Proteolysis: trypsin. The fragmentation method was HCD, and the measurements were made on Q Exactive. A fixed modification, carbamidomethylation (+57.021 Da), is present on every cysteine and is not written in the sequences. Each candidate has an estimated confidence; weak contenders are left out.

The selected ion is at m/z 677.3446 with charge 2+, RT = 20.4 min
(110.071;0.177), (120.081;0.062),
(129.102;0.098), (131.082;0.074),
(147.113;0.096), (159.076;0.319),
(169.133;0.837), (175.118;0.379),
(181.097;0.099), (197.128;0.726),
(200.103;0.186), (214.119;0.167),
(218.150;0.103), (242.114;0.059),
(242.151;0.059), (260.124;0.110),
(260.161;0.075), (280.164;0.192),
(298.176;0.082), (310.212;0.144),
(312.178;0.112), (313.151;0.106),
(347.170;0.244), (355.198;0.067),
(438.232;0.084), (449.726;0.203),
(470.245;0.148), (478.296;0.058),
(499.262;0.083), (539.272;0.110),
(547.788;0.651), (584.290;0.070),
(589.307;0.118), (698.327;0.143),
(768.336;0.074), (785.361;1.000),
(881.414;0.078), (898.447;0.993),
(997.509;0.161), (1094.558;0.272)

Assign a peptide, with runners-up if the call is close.
TGTPVISNNSAHR (confident)

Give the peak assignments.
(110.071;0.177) immonium H, (120.081;0.062) ?,
(129.102;0.098) ?, (131.082;0.074) a2,
(147.113;0.096) ?, (159.076;0.319) b2,
(169.133;0.837) int PV-CO, (175.118;0.379) y1,
(181.097;0.099) ?, (197.128;0.726) int PV,
(200.103;0.186) ?, (214.119;0.167) ?,
(218.150;0.103) ?, (242.114;0.059) b3-H2O,
(242.151;0.059) ?, (260.124;0.110) b3,
(260.161;0.075) ?, (280.164;0.192) int TPV-H2O,
(298.176;0.082) int TPV, (310.212;0.144) int PVI,
(312.178;0.112) y2, (313.151;0.106) ?,
(347.170;0.244) ?, (355.198;0.067) int GTPV,
(438.232;0.084) b5-H2O, (449.726;0.203) y8++,
(470.245;0.148) y4, (478.296;0.058) ?,
(499.262;0.083) y9++, (539.272;0.110) y10-NH3++,
(547.788;0.651) y10++, (584.290;0.070) y5,
(589.307;0.118) y11-H2O++, (698.327;0.143) y6,
(768.336;0.074) y7-NH3, (785.361;1.000) y7,
(881.414;0.078) y8-NH3, (898.447;0.993) y8,
(997.509;0.161) y9, (1094.558;0.272) y10

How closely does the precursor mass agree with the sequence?
Calculated m/z: 677.3471; error: -3.7 ppm.